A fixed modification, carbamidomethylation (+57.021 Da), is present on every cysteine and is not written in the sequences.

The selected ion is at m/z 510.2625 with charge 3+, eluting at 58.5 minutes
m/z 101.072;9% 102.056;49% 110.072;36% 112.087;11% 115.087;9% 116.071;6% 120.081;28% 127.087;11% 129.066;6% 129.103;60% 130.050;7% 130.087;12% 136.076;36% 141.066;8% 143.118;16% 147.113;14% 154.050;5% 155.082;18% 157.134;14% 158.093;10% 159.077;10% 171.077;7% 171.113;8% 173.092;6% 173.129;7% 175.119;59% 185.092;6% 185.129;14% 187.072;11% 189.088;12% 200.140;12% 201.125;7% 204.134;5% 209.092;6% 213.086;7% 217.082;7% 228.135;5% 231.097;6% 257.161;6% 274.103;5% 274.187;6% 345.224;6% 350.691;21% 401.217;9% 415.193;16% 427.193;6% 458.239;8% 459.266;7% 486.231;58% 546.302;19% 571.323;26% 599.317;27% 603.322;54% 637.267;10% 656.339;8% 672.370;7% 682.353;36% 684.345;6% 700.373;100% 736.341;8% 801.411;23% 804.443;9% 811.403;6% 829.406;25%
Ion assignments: 102.056 (E immonium), 112.087 (R-NH3 immonium), 127.087 (internal PG-CO), 143.118 (internal AV-CO), 155.082 (internal PG), 157.134 (internal AI-CO), 158.093 (y1-NH3), 171.113 (internal AV), 175.119 (y1), 185.129 (internal AI), 213.086 (internal TE-H2O), 231.097 (internal TE), 257.161 (y2-NH3), 274.187 (y2), 345.224 (y3), 350.691 (b6++), 415.193 (b3), 427.193 (internal PGSNA), 458.239 (a4), 459.266 (y4), 486.231 (b4), 546.302 (y5), 571.323 (a5), 599.317 (b5), 603.322 (y6), 672.370 (a6), 682.353 (b6-H2O), 700.373 (b6), 801.411 (a7), 811.403 (b7-H2O), 829.406 (b7)
Call: REEAITEPGSNAVR - high
Mods: none
Molecular formula: C62H105N21O24
Precursor error: +1.0 ppm
Explained intensity: 63%
Bond coverage: 11 of 13
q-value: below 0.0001
Stretches of unproven order: R1-E3

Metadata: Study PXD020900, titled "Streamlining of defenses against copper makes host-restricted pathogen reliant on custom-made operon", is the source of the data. The material is from Bordetella bronchiseptica. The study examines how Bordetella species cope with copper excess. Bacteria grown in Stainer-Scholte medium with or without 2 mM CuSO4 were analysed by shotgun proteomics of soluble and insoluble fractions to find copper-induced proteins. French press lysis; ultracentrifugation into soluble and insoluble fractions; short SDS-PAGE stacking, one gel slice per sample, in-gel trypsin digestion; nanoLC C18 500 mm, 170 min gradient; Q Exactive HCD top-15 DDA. Recorded for this sample: material: cells; medium: Stainer-Scholte medium. Proteins were digested with trypsin. Measurements were performed with Q Exactive as the instrument.